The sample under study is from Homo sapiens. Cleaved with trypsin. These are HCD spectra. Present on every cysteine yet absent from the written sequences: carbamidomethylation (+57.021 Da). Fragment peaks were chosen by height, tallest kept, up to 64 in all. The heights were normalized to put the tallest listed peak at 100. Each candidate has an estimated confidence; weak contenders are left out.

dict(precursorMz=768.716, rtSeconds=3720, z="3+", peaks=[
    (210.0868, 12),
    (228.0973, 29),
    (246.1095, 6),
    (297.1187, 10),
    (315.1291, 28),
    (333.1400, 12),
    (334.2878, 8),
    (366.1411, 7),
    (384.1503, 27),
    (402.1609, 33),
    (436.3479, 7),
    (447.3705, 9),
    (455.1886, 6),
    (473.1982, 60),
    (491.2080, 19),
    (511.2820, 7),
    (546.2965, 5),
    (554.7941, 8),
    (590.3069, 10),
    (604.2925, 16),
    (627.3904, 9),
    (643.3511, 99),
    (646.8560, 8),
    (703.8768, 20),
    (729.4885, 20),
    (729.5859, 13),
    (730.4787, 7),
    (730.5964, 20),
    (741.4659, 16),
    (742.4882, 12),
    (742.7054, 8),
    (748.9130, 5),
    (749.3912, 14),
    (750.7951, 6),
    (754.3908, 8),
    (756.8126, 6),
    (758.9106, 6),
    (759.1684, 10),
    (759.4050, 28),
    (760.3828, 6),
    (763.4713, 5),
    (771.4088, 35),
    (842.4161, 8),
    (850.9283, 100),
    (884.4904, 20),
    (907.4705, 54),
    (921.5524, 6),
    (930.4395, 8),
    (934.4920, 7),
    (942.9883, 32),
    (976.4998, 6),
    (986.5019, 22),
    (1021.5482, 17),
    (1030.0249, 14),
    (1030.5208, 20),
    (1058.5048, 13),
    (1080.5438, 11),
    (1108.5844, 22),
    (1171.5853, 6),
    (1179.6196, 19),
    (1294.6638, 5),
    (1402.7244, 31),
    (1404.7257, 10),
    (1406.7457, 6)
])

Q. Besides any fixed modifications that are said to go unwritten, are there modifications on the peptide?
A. Yes. The peptide carries the following: carbamylation on the N-terminus.

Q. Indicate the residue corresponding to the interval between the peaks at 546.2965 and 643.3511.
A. Peak-to-peak difference 97.0546; matches proline (P), residue mass 97.0528.

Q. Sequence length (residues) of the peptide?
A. 21 residues in total.

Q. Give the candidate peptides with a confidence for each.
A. (+43.01)-TTSSAIYMNLASHIQPGTVNR (confidence 99%)

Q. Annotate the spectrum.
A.
b2-H2O	228.0973
b2	246.1095
b3-H2O	315.1291
b3	333.1400
b4-H2O	402.1609
b5-H2O	473.1982
b5	491.2080
y9²⁺	511.2820
y5	546.2965
y10²⁺	554.7941
b6	604.2925
y6	643.3511
y12²⁺	646.8560
y13²⁺	703.8768
y7	771.4088
y15-NH3²⁺	842.4161
y15²⁺	850.9283
y8	884.4904
y16²⁺	907.4705
y17²⁺	942.9883
y18²⁺	986.5019
y9	1021.5482
y19²⁺	1030.0249
y19²⁺ 13C	1030.5208
y20²⁺	1080.5438
y10	1108.5844
y11	1179.6196
y13	1406.7457

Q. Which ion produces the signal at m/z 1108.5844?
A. At m/z 1108.5844: y10, corresponding to the last 10 residues (SHIQPGTVNR), charge 1+.

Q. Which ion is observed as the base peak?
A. Ion: y15²⁺. m/z: 850.9283. Corresponds to the last 15 residues (YMNLASHIQPGTVNR), charge 2+.